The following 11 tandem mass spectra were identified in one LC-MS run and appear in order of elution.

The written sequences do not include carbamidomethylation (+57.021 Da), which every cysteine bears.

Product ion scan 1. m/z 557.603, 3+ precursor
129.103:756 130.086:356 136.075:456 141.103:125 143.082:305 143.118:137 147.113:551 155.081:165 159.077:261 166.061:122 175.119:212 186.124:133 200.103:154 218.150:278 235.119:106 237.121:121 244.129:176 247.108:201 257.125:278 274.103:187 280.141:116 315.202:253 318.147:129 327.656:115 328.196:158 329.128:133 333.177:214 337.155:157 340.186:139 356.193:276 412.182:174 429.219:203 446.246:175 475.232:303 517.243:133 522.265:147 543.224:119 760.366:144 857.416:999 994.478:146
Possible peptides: {"AAQYTAAHPGEVCPAK": "99%"}
Formula: C72H111N21O23S | Intensity explained: 61% | Bond coverage: 8 of 15
Assignments: y1-H2O at 129.10 | y1-NH3 at 130.09 | Imm-Y at 136.08 | b2 at 143.08 | y1 at 147.11 | int. PG at 155.08 | int. AQ at 200.10 | y2 at 218.15 | int. HP at 235.12 | int. TAA at 244.13 | int. AAH at 280.14 | y3 at 315.20 | int. CPA at 329.13 | y4 at 475.23 | b5-H2O at 517.24 | int. PGEVC at 543.22 | y7 at 760.37 | y8 at 857.42 | y9 at 994.48

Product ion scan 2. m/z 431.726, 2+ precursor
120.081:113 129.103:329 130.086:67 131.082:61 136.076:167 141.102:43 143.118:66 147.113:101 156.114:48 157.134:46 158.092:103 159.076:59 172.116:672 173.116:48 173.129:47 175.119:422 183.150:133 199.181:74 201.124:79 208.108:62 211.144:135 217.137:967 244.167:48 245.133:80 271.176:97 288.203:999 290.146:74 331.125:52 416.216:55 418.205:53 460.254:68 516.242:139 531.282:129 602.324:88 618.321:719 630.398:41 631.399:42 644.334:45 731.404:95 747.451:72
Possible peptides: {"MISAGDLR": "99%"}
Formula: C35H63N11O12S | Intensity explained: 59% | Bond coverage: 6 of 7
Assignments: int. SA-CO at 131.08 | y1-NH3 at 158.09 | int. SA at 159.08 | int. IS-CO at 173.13 | y1 at 175.12 | int. IS at 201.12 | a2 at 217.14 | b2 at 245.13 | y2-NH3 at 271.18 | y2 at 288.20 | int. SAGD at 331.13 | y4 at 460.25 | y5 at 531.28 | y6 at 618.32 | y7 at 731.40

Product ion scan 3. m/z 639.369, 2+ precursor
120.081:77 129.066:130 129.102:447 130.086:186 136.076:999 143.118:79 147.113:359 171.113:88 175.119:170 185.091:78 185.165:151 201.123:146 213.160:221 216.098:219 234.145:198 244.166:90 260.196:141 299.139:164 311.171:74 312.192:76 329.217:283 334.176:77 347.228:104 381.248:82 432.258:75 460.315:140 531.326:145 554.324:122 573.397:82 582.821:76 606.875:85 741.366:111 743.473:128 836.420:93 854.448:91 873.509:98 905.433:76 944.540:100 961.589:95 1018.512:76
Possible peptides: {"TNTTSTVIIISK": "99%"}
Formula: C55H100N14O20 | Intensity explained: 37% | Bond coverage: 7 of 11
Assignments: y1-H2O at 129.10 | y1-NH3 at 130.09 | y1 at 147.11 | b2 at 216.10 | y2 at 234.15 | b3-H2O at 299.14 | y3-H2O at 329.22 | y3 at 347.23 | y4 at 460.32 | y5 at 573.40 | y9 at 961.59

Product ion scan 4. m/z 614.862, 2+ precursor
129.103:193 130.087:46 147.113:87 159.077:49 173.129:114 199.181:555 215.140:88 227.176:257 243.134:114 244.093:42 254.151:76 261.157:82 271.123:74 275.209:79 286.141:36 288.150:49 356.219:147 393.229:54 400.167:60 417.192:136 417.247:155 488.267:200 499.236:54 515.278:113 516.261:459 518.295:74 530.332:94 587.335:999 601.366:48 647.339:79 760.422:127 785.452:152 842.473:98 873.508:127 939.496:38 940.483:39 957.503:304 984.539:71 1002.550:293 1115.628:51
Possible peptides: {"IIELLENEKK": "99%"}
Formula: C55H97N13O18 | Intensity explained: 37% | Bond coverage: 8 of 9
Assignments: y1-H2O at 129.10 | y1-NH3 at 130.09 | y1 at 147.11 | a2 at 199.18 | b2 at 227.18 | y2 at 275.21 | b3 at 356.22 | y4 at 518.30 | y5 at 647.34 | y6 at 760.42 | y7 at 873.51 | y8-H2O at 984.54 | y8 at 1002.55 | y9 at 1115.63

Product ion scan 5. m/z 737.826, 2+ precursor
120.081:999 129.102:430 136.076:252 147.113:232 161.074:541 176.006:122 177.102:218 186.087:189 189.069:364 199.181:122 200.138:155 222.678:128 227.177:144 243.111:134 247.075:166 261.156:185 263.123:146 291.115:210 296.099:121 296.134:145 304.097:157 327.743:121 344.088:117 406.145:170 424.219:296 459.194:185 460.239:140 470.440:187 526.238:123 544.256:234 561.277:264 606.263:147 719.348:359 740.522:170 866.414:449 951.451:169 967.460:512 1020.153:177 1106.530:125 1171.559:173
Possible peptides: {"GMDGFTFGTHYNK": "99%"}
Formula: C66H91N17O20S | Intensity explained: 62% | Bond coverage: 9 of 12
Assignments: Imm-F at 120.08 | y1-H2O at 129.10 | Imm-Y at 136.08 | y1 at 147.11 | a2 at 161.07 | b2 at 189.07 | int. MD at 247.08 | y2 at 261.16 | int. GTH at 296.13 | b3 at 304.10 | y3 at 424.22 | y4-NH3 at 544.26 | y4 at 561.28 | y6 at 719.35 | y7 at 866.41 | y8 at 967.46 | y10 at 1171.56

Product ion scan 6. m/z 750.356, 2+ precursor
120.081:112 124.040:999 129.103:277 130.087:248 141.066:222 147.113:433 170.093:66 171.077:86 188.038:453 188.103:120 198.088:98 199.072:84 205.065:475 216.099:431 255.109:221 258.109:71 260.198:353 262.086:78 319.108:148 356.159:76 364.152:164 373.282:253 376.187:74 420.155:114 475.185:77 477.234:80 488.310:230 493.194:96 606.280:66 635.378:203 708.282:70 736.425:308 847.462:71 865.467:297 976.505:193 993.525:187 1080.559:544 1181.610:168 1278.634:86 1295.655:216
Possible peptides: {"GM[Oxidation]NTSQETFDIIK": "99%"}
Formula: C63H102N16O24S | Intensity explained: 78% | Bond coverage: 11 of 12
Assignments: Imm-F at 120.08 | y1-H2O at 129.10 | y1-NH3 at 130.09 | b2-CH4SO at 141.07 | y1 at 147.11 | int. NT-CO at 188.10 | int. NT-H2O at 198.09 | b2 at 205.07 | int. NT at 216.10 | b3-CH4SO at 255.11 | int. QE at 258.11 | y2 at 260.20 | int. M[Oxidation]N at 262.09 | b3 at 319.11 | b4-CH4SO at 356.16 | int. TFD at 364.15 | y3 at 373.28 | int. FDI at 376.19 | b4 at 420.16 | int. TFDI at 477.23 | y4 at 488.31 | int. ETFD at 493.19 | y5 at 635.38 | y6 at 736.43 | y7-H2O at 847.46 | y7 at 865.47 | y8-NH3 at 976.51 | y8 at 993.53 | y9 at 1080.56 | y10 at 1181.61 | y11-NH3 at 1278.63 | y11 at 1295.66

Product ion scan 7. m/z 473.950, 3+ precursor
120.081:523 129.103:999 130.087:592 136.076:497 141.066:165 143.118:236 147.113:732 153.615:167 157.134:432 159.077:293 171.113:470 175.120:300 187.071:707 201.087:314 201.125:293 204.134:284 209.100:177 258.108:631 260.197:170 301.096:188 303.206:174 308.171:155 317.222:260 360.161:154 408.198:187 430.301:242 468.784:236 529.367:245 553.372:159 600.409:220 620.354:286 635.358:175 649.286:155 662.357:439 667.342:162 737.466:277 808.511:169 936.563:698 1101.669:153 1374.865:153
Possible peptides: {"IGEAIGAAHAVIGLK": "99%"}
Formula: C64H110N18O18 | Intensity explained: 49% | Bond coverage: 10 of 14
Assignments: y1-H2O at 129.10 | y1-NH3 at 130.09 | a2 at 143.12 | y1 at 147.11 | b2 at 171.11 | int. GEA at 258.11 | y2 at 260.20 | int. HAV at 308.17 | y3 at 317.22 | y4 at 430.30 | y10^2 at 468.78 | y5 at 529.37 | y6 at 600.41 | y7 at 737.47 | y8 at 808.51 | y10 at 936.56

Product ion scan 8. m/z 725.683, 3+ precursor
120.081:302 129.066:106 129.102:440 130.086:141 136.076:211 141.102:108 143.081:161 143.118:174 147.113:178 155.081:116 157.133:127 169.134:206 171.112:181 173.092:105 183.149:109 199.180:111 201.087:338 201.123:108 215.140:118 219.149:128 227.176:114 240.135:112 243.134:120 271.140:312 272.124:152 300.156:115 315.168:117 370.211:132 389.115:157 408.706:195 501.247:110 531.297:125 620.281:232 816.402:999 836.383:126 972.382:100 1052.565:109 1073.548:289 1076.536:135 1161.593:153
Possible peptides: {"AAQVMMENNIGSLPVCQQGK": "90%"}
Formula: C89H151N27O30S3 | Intensity explained: 52% | Bond coverage: 8 of 19
Assignments: y1-H2O at 129.10 | y1-NH3 at 130.09 | b2 at 143.08 | int. IG-CO at 143.12 | y1 at 147.11 | int. IG at 171.11 | int. SL at 201.12 | b3 at 271.14 | y3-NH3 at 315.17 | b4 at 370.21 | y7^2 at 408.71 | b5 at 501.25 | y5 at 620.28 | y7 at 816.40 | b9-NH3 at 972.38 | y10 at 1073.55

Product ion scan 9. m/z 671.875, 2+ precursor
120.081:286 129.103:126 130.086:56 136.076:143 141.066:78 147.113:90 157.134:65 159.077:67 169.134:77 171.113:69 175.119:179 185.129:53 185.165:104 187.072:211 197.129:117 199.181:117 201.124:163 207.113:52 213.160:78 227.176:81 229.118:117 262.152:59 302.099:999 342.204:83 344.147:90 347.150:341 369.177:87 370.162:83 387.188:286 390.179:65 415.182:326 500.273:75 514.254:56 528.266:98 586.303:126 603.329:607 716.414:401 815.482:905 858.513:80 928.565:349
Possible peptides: {"ADDLIVIPVMTR": "99%"}
Formula: C59H103N15O18S | Intensity explained: 77% | Bond coverage: 7 of 11
Assignments: a2 at 159.08 | int. PV-CO at 169.13 | y1 at 175.12 | int. IV-CO at 185.17 | b2 at 187.07 | int. PV at 197.13 | int. LI-CO at 199.18 | int. DL-CO at 201.12 | int. IV at 213.16 | int. LI at 227.18 | int. DL at 229.12 | b3 at 302.10 | int. DLI at 342.20 | int. DDL at 344.15 | a4 at 387.19 | y3-NH3 at 390.18 | b4 at 415.18 | a5 at 500.27 | b5 at 528.27 | y5-NH3 at 586.30 | y5 at 603.33 | y6 at 716.41 | y7 at 815.48 | y8 at 928.57

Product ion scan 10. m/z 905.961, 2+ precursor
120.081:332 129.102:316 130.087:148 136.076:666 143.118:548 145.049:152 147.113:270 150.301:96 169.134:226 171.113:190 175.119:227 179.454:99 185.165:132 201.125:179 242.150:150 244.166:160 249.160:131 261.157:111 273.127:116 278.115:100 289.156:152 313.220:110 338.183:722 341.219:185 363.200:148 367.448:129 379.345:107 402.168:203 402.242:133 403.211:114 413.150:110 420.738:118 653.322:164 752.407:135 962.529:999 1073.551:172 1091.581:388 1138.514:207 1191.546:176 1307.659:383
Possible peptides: {"GILGYSEEPLVSIDYR": "99%"}
Formula: C82H127N19O27 | Intensity explained: 54% | Bond coverage: 9 of 15
Assignments: Imm-Y at 136.08 | a2 at 143.12 | b2 at 171.11 | y1 at 175.12 | int. SI at 201.13 | y2 at 338.18 | b4 at 341.22 | y5 at 653.32 | y6 at 752.41 | y8 at 962.53 | y9-H2O at 1073.55 | y9 at 1091.58 | y11 at 1307.66

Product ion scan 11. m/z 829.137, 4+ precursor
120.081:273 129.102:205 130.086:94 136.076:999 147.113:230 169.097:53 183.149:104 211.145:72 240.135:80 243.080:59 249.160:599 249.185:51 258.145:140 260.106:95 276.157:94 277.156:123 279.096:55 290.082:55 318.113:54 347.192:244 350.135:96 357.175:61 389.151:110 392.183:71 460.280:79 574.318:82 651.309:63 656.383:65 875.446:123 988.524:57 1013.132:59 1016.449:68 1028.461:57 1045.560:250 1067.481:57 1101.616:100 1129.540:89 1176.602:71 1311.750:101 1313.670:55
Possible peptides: {"LVDSM[Oxidation]IEDGLWDAFNDYHMGITAENLAEK": "85%"}
Formula: C145H217N35O50S2 | Intensity explained: 58% | Bond coverage: 11 of 28
Assignments: Imm-F at 120.08 | y1-H2O at 129.10 | y1-NH3 at 130.09 | Imm-Y at 136.08 | y1 at 147.11 | y2-H2O at 258.15 | y2 at 276.16 | int. DY at 279.10 | y3 at 347.19 | y4 at 460.28 | y5 at 574.32 | y8 at 875.45 | y9 at 988.52 | y10 at 1045.56 | y28^3 at 1067.48 | y11 at 1176.60 | y12 at 1313.67

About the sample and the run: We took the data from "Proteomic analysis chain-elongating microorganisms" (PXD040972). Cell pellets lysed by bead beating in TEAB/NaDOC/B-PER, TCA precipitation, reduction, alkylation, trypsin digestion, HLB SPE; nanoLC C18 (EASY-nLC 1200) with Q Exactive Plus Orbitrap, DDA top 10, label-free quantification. Sample conditions: organism: Clostridium kluyveri-dominated enrichment culture; material: cell pellet; medium: mineral medium. Protein cleavage by trypsin. Fragmentation by HCD.